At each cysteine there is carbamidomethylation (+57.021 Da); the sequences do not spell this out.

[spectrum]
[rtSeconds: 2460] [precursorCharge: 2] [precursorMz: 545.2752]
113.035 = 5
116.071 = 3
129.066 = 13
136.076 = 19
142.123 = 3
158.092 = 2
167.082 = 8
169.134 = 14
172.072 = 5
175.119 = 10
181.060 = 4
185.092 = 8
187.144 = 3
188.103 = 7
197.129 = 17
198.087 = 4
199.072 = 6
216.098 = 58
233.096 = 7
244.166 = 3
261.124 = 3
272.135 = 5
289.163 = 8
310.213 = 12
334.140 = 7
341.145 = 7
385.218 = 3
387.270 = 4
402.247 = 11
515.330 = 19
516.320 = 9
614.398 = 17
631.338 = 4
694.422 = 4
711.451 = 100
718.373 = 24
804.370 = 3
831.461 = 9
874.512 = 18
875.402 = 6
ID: LTASYMFTR (90%)
Modified residues: none
Elemental formula: C49H76N12O14S
Precursor error: +3.1 ppm
Cleavages seen: 3 of 8
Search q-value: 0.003
Source protein: Outer membrane protein beta-barrel domain-containing protein (TPE_1439, S6A8J4)
Location: 146-154
Measured neutral mass: 1088.536 Da
Order taken from the database: L1-T2, S4-T8
Fragment matches: 136.076 imm. Y, 197.129 b2-H2O, 175.119 y1, 875.402 y7, 804.370 y6, 187.144 a2, 158.092 y1-NH3
Likely also present: EMISDELVR, charge 2, m/z 546.28; its peaks: 387.270 y3, 631.338 y5, 718.373 y6, 831.461 y7

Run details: The proteins were cleaved with trypsin. Recorded on Q Exactive.